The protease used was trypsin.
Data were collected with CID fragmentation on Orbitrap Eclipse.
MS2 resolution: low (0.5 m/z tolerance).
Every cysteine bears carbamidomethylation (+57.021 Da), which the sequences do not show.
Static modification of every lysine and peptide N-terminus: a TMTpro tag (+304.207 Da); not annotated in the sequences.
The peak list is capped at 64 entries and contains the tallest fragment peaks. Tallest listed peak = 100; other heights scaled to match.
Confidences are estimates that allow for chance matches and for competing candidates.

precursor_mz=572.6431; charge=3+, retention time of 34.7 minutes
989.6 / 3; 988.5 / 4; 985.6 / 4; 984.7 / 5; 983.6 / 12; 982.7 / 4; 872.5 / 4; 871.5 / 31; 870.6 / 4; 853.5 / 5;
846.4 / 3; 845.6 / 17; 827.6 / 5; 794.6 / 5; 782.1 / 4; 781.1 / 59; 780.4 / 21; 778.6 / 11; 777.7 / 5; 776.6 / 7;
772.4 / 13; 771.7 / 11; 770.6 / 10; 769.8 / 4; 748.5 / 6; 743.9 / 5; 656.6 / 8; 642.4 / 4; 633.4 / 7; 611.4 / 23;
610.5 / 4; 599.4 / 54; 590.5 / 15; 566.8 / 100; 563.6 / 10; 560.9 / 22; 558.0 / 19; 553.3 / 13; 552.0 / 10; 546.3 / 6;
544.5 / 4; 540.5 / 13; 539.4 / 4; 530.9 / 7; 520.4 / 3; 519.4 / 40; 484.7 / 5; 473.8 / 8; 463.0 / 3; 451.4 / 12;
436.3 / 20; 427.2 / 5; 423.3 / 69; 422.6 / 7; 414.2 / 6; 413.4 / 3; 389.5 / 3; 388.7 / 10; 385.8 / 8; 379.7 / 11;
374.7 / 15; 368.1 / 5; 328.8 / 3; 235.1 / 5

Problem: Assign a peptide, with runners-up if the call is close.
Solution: VDHNTPHCK
Assignment confidence: 0.99
Other contenders: none

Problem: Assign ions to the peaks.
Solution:
| m/z | ion |
|---|---|
| 328.8 | b3(2+) |
| 374.7 | y3(2+) |
| 385.8 | b4(2+) |
| 423.3 | y4(2+) |
| 436.3 | b5(2+) |
| 451.4 | y1 |
| 473.8 | y5(2+) |
| 519.4 | b2 |
| 520.4 | b2 13C |
| 530.9 | y6(2+) |
| 553.3 | b7(2+) |
| 566.8 | precursor-H2O(3+) |
| 590.5 | y7-H2O(2+) |
| 599.4 | y7(2+) |
| 611.4 | y2 |
| 633.4 | b8(2+) |
| 748.5 | y3 |
| 770.6 | b4 |
| 845.6 | y4 |
| 871.5 | b5 |
| 872.5 | b5 13C |

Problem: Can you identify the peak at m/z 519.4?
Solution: That peak, m/z 519.4, is b2: the first 2 residues (VD), charge 1+.

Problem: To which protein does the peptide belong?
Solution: Fe-S cluster assembly protein SufD (sufD, A0A5P2AXJ1), residues 257 to 265.